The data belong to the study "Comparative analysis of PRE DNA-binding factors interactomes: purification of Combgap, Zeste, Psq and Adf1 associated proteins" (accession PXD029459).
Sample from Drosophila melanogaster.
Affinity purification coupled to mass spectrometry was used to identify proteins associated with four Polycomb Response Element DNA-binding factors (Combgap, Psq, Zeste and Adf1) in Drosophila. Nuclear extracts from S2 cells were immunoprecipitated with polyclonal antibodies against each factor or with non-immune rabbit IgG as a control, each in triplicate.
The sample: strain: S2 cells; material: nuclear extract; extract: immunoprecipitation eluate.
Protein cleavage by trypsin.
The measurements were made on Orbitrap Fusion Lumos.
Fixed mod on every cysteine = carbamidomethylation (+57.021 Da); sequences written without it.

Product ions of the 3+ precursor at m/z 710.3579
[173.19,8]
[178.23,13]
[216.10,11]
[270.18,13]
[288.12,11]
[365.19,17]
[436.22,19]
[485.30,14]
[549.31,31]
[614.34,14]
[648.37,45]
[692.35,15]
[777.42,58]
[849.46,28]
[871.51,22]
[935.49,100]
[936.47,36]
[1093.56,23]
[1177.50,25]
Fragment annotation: 216.10: int. NT, 270.18: b3, 288.12: int. SAE, 365.19: y3, 436.22: y4, 549.31: y5, 648.37: y6, 777.42: y7, 935.49: y9, 1093.56: y11
Best hit: GLVNTFIGSM[Oxidation]SASAEVLAM[Oxidation]AK
P(correct): 90%
Runners-up: none in contention
Chemical formula: C91H153N23O31S2 | Monoisotopic mass: 2128.0544 Da | Mass error: -1.2 ppm | Matched intensity: 65% | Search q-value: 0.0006 | Precursor neutral mass: 2128.052 Da